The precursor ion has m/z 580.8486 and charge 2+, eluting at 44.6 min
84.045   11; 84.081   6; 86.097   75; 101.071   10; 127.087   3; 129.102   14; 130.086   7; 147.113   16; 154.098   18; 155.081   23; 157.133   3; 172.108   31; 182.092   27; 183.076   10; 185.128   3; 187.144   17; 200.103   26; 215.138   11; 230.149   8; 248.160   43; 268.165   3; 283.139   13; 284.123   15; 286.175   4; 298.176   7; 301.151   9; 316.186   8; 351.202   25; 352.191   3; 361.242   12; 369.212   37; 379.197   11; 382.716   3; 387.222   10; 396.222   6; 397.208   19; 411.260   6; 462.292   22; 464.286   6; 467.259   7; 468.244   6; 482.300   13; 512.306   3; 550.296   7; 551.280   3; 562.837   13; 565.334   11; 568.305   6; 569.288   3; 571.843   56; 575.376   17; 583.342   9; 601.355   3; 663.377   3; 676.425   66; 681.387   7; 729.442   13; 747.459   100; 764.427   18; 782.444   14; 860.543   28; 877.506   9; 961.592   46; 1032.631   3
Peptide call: QATLATLTITK
Estimated confidence: 99%
Mods: none
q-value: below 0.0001
Neutral mass: 1159.683 Da
Residues whose order the peaks leave open: none
Peak assignments: 147.113 y1 | 248.160 y2 | 361.242 y3 | 462.292 y4 | 575.376 y5 | 676.425 y6 | 747.459 y7 | 860.543 y8 | 961.592 y9 | 1032.631 y10 | 200.103 b2 | 301.151 b3 | 129.102 y1-H2O | 130.086 y1-NH3 | 230.149 y2-H2O | 182.092 b2-H2O | 183.076 b2-NH3 | 283.139 b3-H2O | 284.123 b3-NH3 | 396.222 b4-H2O | 397.208 b4-NH3 | 467.259 b5-H2O | 468.244 b5-NH3 | 568.305 b6-H2O | 569.288 b6-NH3 | 681.387 b7-H2O | 782.444 b8-H2O | 101.071 a1 | 172.108 a2 | 571.843 precursor-H2O++ | 157.133 internal-LA-CO | 185.128 internal-LA | 187.144 internal-TL-CO | 215.138 internal-TL | 268.165 internal-ATL-H2O | 286.175 internal-ATL | 298.176 internal-TLT-H2O | 316.186 internal-TLT | 387.222 internal-TLAT | 84.045 imm Q-NH3 | 84.081 imm K-NH3 | 86.097 imm L/I

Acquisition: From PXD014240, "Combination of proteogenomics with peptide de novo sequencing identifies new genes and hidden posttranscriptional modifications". Biological source: Sordaria macrospora. Sample conditions: strain: R19027 (wild type); genotype: wild type; genome: PRJNA391581; material: mycelium; time: 7 days; medium: BMM liquid medium; method: trypsin digestion, pH 8. enzyme=trypsin.